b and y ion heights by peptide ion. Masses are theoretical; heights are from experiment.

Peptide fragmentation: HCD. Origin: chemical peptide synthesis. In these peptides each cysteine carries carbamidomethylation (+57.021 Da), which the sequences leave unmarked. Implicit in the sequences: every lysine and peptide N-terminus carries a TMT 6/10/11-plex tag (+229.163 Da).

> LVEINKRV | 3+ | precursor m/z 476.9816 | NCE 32
118.086, 30 (y1)
274.187, 30 (y2)
316.226, 40 (y3^2)
343.254, 190 (b1)
373.248, 20 (y4^2)
429.790, 1000 (y5^2)
442.323, 320 (b2)
494.311, 120 (y6^2)
543.845, 280 (y7^2)
571.365, 940 (b3)
578.379, 260 (b6^2)
684.449, 100 (b4)
798.492, 20 (b5)
858.572, 10 (y5)

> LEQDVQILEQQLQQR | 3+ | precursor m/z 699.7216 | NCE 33
175.119, 160 (y1)
303.178, 190 (y2)
343.254, 80 (b1)
431.236, 360 (y3)
465.244, 30 (y7^2)
544.320, 280 (y4)
600.355, 100 (b3)
672.379, 430 (y5)
715.382, 1000 (b4)
800.437, 430 (y6)
814.451, 540 (b5)
929.480, 600 (y7)
942.509, 950 (b6)
1042.564, 430 (y8)
1055.593, 320 (b7)
1155.648, 180 (y9)
1168.677, 80 (b8)
1283.707, 60 (y10)
1297.720, 60 (b9)

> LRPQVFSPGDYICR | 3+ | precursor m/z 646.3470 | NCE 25
175.119, 130 (y1)
250.181, 20 (b2^2)
298.708, 20 (b3^2)
335.150, 20 (y2)
343.254, 10 (b1)
362.737, 30 (b4^2)
412.271, 40 (b5^2)
440.703, 140 (y7^2)
448.234, 20 (y3)
484.219, 40 (y8^2)
485.805, 90 (b6^2)
499.355, 20 (b2)
529.321, 190 (b7^2)
557.753, 10 (y9^2)
606.359, 30 (b9^2)
611.297, 490 (y4)
663.872, 1000 (b10^2)
726.324, 20 (y5)
745.404, 180 (b11^2)
783.345, 40 (y6)
801.946, 150 (b12^2)
880.398, 180 (y7)
881.961, 80 (b13^2)
967.430, 110 (y8)
1057.636, 40 (b7)
1114.499, 70 (y9)
1213.567, 20 (y10)